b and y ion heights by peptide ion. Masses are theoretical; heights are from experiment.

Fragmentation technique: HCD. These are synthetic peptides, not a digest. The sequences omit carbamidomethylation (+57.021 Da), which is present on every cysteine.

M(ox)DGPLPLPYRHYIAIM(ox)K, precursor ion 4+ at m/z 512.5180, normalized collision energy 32
147.11 0.088 (y1)
263.07 0.100 (b2)
294.15 0.181 (y2)
320.09 0.061 (b3)
407.23 0.066 (y3)
417.14 0.053 (b4)
436.57 0.126 (y10(3+))
478.27 0.138 (y4)
506.61 0.057 (y12(3+))
530.23 0.563 (b5)
591.35 0.040 (y5)
605.82 0.050 (y9(2+))
627.28 0.085 (b6)
647.32 0.031 (b11(2+))
654.35 1.000 (y10(2+))
710.89 0.068 (y11(2+))
740.36 0.011 (b7)
754.42 0.011 (y6)
759.42 0.206 (y12(2+))

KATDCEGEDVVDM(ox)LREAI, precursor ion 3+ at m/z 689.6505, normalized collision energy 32
132.10 0.380 (y1)
200.14 0.102 (b2)
203.14 0.069 (y2)
301.19 0.081 (b3)
353.15 0.028 (b6(2+))
374.70 0.021 (y6(2+))
416.21 0.222 (b4)
446.18 0.050 (b8(2+))
481.75 0.045 (y8(2+))
488.28 0.308 (y4)
503.69 0.239 (b9(2+))
553.23 0.032 (b10(2+))
576.24 0.108 (b5)
601.37 0.268 (y5)
705.29 0.254 (b6)
748.40 0.244 (y6)
762.31 0.134 (b7)
863.43 0.915 (y7)
868.38 0.065 (b15(2+))
891.35 0.180 (b8)
932.91 0.108 (b16(2+))
934.41 0.025 (y16(2+))
962.50 0.445 (y8)
968.42 0.114 (b17(2+))
1006.38 1.000 (b9)
1061.57 0.041 (y9)
1105.45 0.354 (b10)
1176.59 0.041 (y10)
1204.52 0.035 (b11)
1319.54 0.022 (b12)

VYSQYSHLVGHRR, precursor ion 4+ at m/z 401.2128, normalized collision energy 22
175.12 0.022 (y1)
263.14 0.080 (b2)
312.69 0.006 (y5(2+))
369.23 0.021 (y6(2+))
375.54 0.033 (y9(3+))
418.23 0.029 (y10(3+))
437.76 0.052 (y7(2+))
447.24 1.000 (y11(3+))
481.28 0.165 (y8(2+))
501.59 0.578 (y12(3+))
562.81 0.641 (y9(2+))
626.84 0.183 (y10(2+))
670.35 0.234 (y11(2+))

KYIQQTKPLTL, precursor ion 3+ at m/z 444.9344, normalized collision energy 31
132.10 1.000 (y1)
146.59 0.064 (b2(2+))
233.15 0.236 (y2)
292.17 0.126 (b2)
405.25 0.231 (b3)
443.29 0.141 (y4)
494.28 0.168 (b8(2+))
550.83 0.147 (b9(2+))
762.41 0.157 (b6)
890.51 0.112 (b7)

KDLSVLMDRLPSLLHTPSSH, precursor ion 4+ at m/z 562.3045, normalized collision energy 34
156.08 1.000 (y1)
243.11 0.066 (y2)
244.13 0.029 (b2)
330.14 0.030 (y3)
333.15 0.081 (y6(2+))
357.21 0.026 (b3)
427.19 0.227 (y4)
444.25 0.013 (b4)
490.28 0.019 (b13(3+))
528.24 0.102 (y5)
529.79 0.028 (b9(2+))
543.31 0.023 (b5)
586.33 0.105 (b10(2+))
601.66 0.020 (y16(3+))
607.34 0.025 (b16(3+))
630.67 0.035 (y17(3+))
665.30 0.047 (y6)
668.36 0.025 (y18(3+))
668.70 0.029 (b18(3+))
678.37 0.065 (b12(2+))
706.71 0.025 (y19(3+))
734.91 0.096 (b13(2+))
791.46 0.083 (b14(2+))
852.45 0.063 (y15(2+))
945.50 0.034 (y17(2+))

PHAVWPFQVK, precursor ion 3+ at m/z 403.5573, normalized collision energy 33
147.11 0.107 (y1)
235.12 1.000 (b2)
246.18 0.173 (y2)
296.16 0.058 (b5(2+))
306.16 0.574 (b3)
309.68 0.344 (y5(2+))
344.68 0.015 (b6(2+))
374.24 0.131 (y3)
405.22 0.500 (b4)
521.31 0.418 (y4)
591.30 0.125 (b5)
618.36 0.678 (y5)
804.44 0.011 (y6)

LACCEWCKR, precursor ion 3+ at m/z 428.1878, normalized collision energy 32
175.12 0.554 (y1)
185.13 0.191 (b2)
232.13 0.009 (y3(2+))
303.21 0.220 (y2)
325.17 0.064 (y4(2+))
345.16 0.027 (b3)
389.69 0.037 (y5(2+))
463.24 0.625 (y3)
469.70 0.488 (y6(2+))
549.72 1.000 (y7(2+))
554.72 0.006 (b8(2+))
585.24 0.613 (y8(2+))
649.32 0.818 (y4)
778.37 0.651 (y5)
938.40 0.760 (y6)
1098.43 0.020 (y7)

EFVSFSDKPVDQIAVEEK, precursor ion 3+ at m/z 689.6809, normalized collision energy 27
147.11 0.044 (y1)
276.16 0.093 (y2)
277.12 0.414 (b2)
376.19 0.048 (b3)
405.20 0.064 (y3)
463.22 0.019 (b4)
504.27 0.105 (y4)
564.30 0.061 (y10(2+))
575.30 0.251 (y5)
628.35 0.100 (y11(2+))
685.86 0.055 (y12(2+))
688.39 0.085 (y6)
729.38 0.469 (y13(2+))
802.91 0.383 (y14(2+))
816.45 0.083 (y7)
846.43 1.000 (y15(2+))
895.96 0.389 (y16(2+))
896.44 0.430 (b16(2+))
931.47 0.078 (y8)
1030.54 0.030 (y9)
1127.59 0.333 (y10)
1255.69 0.016 (y11)

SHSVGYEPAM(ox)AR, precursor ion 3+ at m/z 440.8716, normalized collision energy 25
175.12 0.016 (y1)
197.10 0.006 (y3(2+))
225.10 0.082 (b2)
232.62 0.014 (y4(2+))
246.16 0.035 (y2)
281.14 0.843 (y5(2+))
312.13 0.046 (b3)
316.15 0.018 (b6(2+))
380.67 0.024 (b7(2+))
393.19 0.119 (y3)
411.20 0.035 (b4)
429.19 0.007 (b8(2+))
464.23 0.160 (y4)
468.22 0.272 (b5)
561.28 1.000 (y5)
631.28 0.432 (b6)
690.32 0.024 (y6)
760.33 0.199 (b7)

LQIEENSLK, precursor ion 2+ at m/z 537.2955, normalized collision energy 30
147.11 0.149 (y1)
242.15 0.712 (b2)
260.20 0.031 (y2)
355.23 0.032 (b3)
416.72 0.019 (y7(2+))
461.27 0.068 (y4)
480.75 0.039 (y8(2+))
590.31 0.127 (y5)
719.36 0.338 (y6)
727.36 0.037 (b6)
832.44 1.000 (y7)
960.50 0.080 (y8)

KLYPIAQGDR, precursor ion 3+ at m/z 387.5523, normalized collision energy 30
175.12 0.890 (y1)
238.12 0.093 (y4(2+))
242.19 0.107 (b2)
290.15 0.063 (y2)
347.17 0.643 (y3)
378.70 0.110 (y7(2+))
405.25 0.552 (b3)
475.23 0.746 (y4)
502.30 0.660 (b4)
546.26 1.000 (y5)
615.39 0.529 (b5)
686.42 0.139 (b6)